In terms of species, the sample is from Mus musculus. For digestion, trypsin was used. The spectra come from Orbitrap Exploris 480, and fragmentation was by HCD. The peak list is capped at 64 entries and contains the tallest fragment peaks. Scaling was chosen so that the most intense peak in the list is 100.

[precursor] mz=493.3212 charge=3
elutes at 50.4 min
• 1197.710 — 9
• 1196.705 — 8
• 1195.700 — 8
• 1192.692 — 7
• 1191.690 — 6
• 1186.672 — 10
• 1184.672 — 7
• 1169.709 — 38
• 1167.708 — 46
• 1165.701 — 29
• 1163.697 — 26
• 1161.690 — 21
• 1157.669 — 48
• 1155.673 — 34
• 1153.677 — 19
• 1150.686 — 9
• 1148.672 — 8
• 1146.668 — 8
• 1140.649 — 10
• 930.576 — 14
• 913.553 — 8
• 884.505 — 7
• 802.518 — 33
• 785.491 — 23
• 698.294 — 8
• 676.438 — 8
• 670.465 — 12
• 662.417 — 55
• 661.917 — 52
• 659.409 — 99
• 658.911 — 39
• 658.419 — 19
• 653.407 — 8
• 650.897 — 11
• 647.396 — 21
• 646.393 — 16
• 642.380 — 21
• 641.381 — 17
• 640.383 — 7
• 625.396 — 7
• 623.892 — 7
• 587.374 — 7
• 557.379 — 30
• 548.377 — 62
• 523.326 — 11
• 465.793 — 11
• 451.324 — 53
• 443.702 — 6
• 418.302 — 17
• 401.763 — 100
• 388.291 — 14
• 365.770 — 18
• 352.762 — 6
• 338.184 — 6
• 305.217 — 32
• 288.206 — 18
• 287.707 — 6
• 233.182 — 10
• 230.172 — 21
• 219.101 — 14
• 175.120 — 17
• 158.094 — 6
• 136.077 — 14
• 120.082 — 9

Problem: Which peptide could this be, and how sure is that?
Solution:
1. [TMTpro]-LRLDQPK[TMTpro], probability 98%

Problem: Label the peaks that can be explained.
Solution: 287.707 b_2++ | 305.217 whole tag | 401.763 b_4++ | 418.302 b_1 | 451.324 y_1 | 465.793 b_5++ | 548.377 y_2 | 557.379 b_2-NH3 | 659.409 y_3-NH3 | 670.465 b_3-NH3 | 676.438 y_3 | 785.491 b_4-NH3 | 802.518 b_4 | 913.553 b_5-NH3 | 930.576 b_5

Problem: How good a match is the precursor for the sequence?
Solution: The deviation from the calculated m/z of 493.3164 is +9.7 ppm.